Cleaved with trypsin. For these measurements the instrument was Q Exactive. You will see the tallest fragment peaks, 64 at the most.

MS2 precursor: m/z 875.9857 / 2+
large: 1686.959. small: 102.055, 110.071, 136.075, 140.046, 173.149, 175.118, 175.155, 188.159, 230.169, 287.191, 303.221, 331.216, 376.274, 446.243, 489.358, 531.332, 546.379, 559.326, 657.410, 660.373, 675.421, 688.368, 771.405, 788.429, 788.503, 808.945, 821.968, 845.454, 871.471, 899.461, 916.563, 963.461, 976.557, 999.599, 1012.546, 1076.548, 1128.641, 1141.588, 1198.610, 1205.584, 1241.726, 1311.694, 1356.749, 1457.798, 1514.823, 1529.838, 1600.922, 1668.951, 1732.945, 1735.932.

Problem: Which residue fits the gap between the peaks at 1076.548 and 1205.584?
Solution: The distance between the peaks is 129.036, which fits the residue mass of glutamate (E), 129.043.

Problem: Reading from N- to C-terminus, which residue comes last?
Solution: K (lysine).

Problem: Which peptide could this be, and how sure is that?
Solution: [+229.1629]-TDLEM[+15.9949]QIEGLK[+229.1629] (prob. 99%)

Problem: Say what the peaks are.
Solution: 102.06 is imm(E) | 230.17 is intact tag | 303.22 is a1 | 331.22 is b1 | 376.27 is y1 | 446.24 is b2 | 489.36 is y2 | 531.33 is a3 | 546.38 is y3 | 559.33 is b3 | 657.41 is y4-18 | 660.37 is a4 | 675.42 is y4 | 688.37 is b4 | 771.41 is b5-64 | 788.50 is y5 | 899.46 is b6-64 | 916.56 is y6 | 963.46 is b6 | 999.60 is y7-64 | 1012.55 is b7-64 | 1076.55 is b7 | 1128.64 is y8-64 | 1141.59 is b8-64 | 1198.61 is b9-64 | 1205.58 is b8 | 1241.73 is y9-64 | 1311.69 is b10-64 | 1356.75 is y10-64

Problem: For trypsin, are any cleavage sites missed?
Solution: No site was missed.